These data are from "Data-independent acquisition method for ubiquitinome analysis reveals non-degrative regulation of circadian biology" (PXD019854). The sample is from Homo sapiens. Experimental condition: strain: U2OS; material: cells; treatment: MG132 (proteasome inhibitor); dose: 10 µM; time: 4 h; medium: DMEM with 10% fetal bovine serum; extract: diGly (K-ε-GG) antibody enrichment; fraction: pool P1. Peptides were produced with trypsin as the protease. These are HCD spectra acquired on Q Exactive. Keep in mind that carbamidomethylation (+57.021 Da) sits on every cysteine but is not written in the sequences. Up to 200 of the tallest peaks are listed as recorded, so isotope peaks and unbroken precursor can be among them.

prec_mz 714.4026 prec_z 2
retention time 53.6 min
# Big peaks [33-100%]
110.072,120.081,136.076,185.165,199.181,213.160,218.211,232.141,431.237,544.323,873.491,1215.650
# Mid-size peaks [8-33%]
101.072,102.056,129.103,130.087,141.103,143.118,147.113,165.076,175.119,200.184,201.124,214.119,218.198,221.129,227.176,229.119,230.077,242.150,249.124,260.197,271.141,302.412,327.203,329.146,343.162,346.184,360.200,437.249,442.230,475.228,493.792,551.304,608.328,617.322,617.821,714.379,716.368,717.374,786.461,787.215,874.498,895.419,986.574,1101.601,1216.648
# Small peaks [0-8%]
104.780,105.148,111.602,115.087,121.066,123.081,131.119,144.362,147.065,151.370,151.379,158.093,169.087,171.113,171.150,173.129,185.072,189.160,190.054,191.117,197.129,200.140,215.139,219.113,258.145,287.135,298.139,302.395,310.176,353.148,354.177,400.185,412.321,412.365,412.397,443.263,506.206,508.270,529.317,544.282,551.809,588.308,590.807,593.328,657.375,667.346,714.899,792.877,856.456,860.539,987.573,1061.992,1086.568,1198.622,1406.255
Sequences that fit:
* LVNDLSK(gg)IAQGR, 0.99
PTMs: a diglycine remnant of ubiquitin on K7 | Calculated monoisotopic mass: 1426.7892 Da | Explained intensity: 48% | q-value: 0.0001 | Neutral mass: 1426.791 Da
Peak identities:
a_2: 185.165
y_7: 873.491
y_4: 431.237
b_2: 213.160
y_5: 544.323
y_2: 232.141
y_10: 1215.650
y_1: 175.119
y_3: 360.200
int(LS): 201.124
int(ND): 230.077
y_8: 986.574
y_6: 786.461
b_4: 442.230
y_10 iso1: 1216.648
y_9: 1101.601
int(NDL): 343.162
int(VN): 214.119
y_7 iso1: 874.498
Imm-Q: 101.072
b_3: 327.203
y_10²⁺: 608.328
y_8²⁺: 493.792
y_9²⁺: 551.304
int(DL): 229.119
y_7²⁺: 437.249
int(VND): 329.146
y_9²⁺ iso1: 551.809
int(LS-CO): 173.129
y_8 iso1: 987.573
y_10-NH3: 1198.622
int(LSK(gg)): 443.263
y_1-NH3: 158.093
b_3-NH3: 310.176